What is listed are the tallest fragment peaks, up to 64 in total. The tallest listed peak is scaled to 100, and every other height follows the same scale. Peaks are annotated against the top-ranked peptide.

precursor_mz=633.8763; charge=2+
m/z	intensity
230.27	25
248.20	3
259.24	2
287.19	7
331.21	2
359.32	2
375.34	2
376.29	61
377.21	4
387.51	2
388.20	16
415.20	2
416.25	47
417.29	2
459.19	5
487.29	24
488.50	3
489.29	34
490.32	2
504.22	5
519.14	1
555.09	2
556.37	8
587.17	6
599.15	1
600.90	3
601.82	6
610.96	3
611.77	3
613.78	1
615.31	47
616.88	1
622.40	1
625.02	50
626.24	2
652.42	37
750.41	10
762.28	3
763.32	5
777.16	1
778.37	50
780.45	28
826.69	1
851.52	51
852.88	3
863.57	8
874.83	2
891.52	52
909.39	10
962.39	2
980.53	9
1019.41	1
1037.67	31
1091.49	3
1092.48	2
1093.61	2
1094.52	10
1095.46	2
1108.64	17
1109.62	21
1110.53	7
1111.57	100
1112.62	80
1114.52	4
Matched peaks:
376.29 y1+ +K(tmt)
489.29 y2+ +I
652.42 y3+ +Y
780.45 y4+ +Q
851.52 y5+ +A
980.53 y6+ +E
287.19 b1+ +(tmt)-G
416.25 b2+ +E
487.29 b3+ +A
615.31 b4+ +Q
778.37 b5+ +Y
891.52 b6+ +I
359.32 y1-NH3+
259.24 a1+
388.20 a2+
459.19 a3+
750.41 a5+
863.57 a6+
625.02 precursor-H2O++
377.21 y1+ M+1
417.29 b2+ M+1
490.32 y2+ M+1
Candidate sequences:
  (tmt)-GEAQYIK(tmt), 99%
Chemical formula: C52[13C]8H97N11[15N]2O16
Calculated monoisotopic mass: 1265.7385 Da
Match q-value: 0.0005
Protein match: SNW/SKI-interacting protein A (PAPYR_106, A0ABQ8UUV9)
Residues: 118-124
Measured neutral mass: 1265.738 Da
Stretches of unproven order: none

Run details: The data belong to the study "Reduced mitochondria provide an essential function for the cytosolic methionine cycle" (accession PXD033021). Taxon: Paratrimastix pyriformis. Conditions of this sample: material: cells; tmt channels: differential centrifugation subcellular fractions (LOPIT). Digestion was done with trypsin. Instrument: Orbitrap Fusion; fragmentation: CID. Fragment m/z values are accurate only to about 0.5.